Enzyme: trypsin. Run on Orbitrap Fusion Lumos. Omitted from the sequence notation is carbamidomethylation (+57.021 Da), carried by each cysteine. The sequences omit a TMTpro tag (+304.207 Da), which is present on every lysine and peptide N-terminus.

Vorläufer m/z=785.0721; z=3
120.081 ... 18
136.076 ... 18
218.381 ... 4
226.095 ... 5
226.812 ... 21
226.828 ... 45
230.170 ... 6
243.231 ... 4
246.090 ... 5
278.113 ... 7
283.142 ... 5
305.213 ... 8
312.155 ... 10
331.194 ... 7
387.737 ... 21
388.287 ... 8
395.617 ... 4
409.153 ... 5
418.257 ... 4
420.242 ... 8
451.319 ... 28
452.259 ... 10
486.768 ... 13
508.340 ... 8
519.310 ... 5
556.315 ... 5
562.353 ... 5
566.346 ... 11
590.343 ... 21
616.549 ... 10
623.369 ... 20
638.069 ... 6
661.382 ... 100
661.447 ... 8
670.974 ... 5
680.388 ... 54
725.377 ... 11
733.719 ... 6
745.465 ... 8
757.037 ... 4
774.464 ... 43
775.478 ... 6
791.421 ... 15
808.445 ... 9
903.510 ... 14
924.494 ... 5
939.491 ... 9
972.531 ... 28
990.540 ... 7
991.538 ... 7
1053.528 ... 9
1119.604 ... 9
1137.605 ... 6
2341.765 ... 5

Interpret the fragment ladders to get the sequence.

In neutral form, the 3+ precursor at m/z 785.0721 has a mass of 2352.194 Da.

y series, read from the C-terminus, beginning at water plus a proton (19.018):
y1 451.319: +432.301 = K(+304.21)
y2 566.346: +115.027 = D
y3 623.369: +57.023 = G
y4 680.388: +57.019 = G
y5 808.445: +128.057 = Q
y6 939.491: +131.046 = M
y7 1053.528: +114.037 = N
The whole peptide (MH+) lies 1299.67 above the last y ion, matching a gap, left open

b ladder as read from the N-terminus, with a proton (1.007) as the base:
b1 420.242: +419.235 = D with the terminal +304.21
b2 519.310: +99.068 = V
b3 590.343: +71.033 = A
b4 661.382: +71.039 = A
b5 774.464: +113.082 = L/I
b6 903.510: +129.046 = E
b7 990.540: +87.030 = S
b8 1137.605: +147.065 = F

From b 1137.605, y 1053.528 and the neutral mass: 163.08 = Y

For the matched peptide, DVAAIESFYNMQGGDK, the calculated mass is 2352.192 Da. Note that the steps do not separate L from I.

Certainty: 99%
Interpreted peaks:
y1	451.319
y2	566.346
y3	623.369
y4	680.388
y5	808.445
y6	939.491
y7	1053.528
b1	420.242
b2	519.310
b3	590.343
b4	661.382
b5	774.464
b6	903.510
b7	990.540
b8	1137.605
y5-17	791.421
b7-18	972.531
b8-18	1119.604
a3	562.353
int(NM)	246.090
int(YN)	278.113
int(YNM)	409.153
F immonium	120.081
Y immonium	136.076
intact tag	305.213
b7 M+1	991.538